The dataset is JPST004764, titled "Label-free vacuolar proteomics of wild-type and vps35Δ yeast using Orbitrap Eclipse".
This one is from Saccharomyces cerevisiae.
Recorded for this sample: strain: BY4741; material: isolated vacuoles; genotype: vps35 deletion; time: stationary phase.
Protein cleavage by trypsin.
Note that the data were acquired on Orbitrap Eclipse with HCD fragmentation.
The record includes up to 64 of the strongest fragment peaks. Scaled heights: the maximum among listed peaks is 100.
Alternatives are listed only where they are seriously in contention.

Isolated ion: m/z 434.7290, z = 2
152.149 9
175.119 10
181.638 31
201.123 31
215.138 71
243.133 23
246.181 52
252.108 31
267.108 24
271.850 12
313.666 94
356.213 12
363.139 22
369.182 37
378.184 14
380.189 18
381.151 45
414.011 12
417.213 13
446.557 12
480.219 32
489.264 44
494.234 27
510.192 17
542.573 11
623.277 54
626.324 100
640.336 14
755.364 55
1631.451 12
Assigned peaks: {"y2": 246.181, "y4": 489.264, "y5": 626.324, "y5++": 313.666, "y6": 755.364, "y6++": 378.184, "b2": 243.133, "b3": 380.189, "b4": 494.234, "b5": 623.277, "y6-H2O++": 369.182, "a2": 215.138, "internal HN": 252.108, "internal EH": 267.108, "internal EHN-H2O": 363.139, "internal EHN": 381.151, "internal HNEV": 480.219, "internal EHNE": 510.192}
Call: LEHNEVK
Certainty: almost certain, 98%
Modifications: none
Calculated monoisotopic mass: 867.4450 Da
Share of listed intensity explained: 81%
Bond coverage: 5 of 6
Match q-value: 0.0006
From protein: SRP-independent targeting protein 3 (PHO88, P38264)
Termini: one end was not made by the enzyme
Residues the ladder does not order: V6-K7